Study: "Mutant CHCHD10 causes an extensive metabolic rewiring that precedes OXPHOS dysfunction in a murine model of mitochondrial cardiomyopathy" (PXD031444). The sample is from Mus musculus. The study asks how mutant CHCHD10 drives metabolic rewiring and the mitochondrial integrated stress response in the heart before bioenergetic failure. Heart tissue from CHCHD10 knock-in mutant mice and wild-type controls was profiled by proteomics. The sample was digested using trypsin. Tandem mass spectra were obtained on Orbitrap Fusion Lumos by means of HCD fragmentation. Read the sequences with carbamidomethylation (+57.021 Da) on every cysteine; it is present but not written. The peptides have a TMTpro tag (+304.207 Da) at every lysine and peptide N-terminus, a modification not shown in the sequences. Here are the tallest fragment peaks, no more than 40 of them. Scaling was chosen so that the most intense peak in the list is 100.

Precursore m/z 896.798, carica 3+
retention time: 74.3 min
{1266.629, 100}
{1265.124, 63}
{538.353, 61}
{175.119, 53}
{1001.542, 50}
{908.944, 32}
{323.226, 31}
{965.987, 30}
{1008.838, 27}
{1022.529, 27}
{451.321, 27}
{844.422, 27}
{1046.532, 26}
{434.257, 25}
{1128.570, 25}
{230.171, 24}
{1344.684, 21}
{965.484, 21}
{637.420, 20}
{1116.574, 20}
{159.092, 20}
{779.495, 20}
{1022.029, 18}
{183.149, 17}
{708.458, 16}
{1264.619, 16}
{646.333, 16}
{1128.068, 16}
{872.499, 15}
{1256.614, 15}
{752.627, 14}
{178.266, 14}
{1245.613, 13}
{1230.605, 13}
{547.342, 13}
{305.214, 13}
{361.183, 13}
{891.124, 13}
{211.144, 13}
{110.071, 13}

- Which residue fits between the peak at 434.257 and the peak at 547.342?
  The step is 113.085; leucine or isoleucine (L/I) has residue mass 113.084 and matches it.

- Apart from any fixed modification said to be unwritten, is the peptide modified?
  Negative.

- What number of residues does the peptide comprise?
  19 residues in total.

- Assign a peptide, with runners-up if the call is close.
  - EIHQFNRDVEDEILWVGER, probability 99%

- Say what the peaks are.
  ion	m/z
immonium H	110.071
immonium W	159.092
y1	175.119
tag ion	305.214
y3	361.183
b1	434.257
b2	547.342
y5	646.333
b11^2	844.422
y7	872.499
p-NH3^3	891.124
b12^2	908.944
b13^2	965.484
b13^2 iso1	965.987
y8	1001.542
b14^2	1022.029
b14^2 iso1	1022.529
y9	1116.574
y18^2	1128.068
y18^2 iso1	1128.570
y10	1245.613
p^2	1344.684

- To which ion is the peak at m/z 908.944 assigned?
  The ion observed at m/z 908.944 is b12^2. It represents the first 12 residues (EIHQFNRDVEDE), charge 2+.

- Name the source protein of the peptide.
  Spectrin beta chain, non-erythrocytic 1 (Sptbn1, Q62261), residues 1486 to 1504.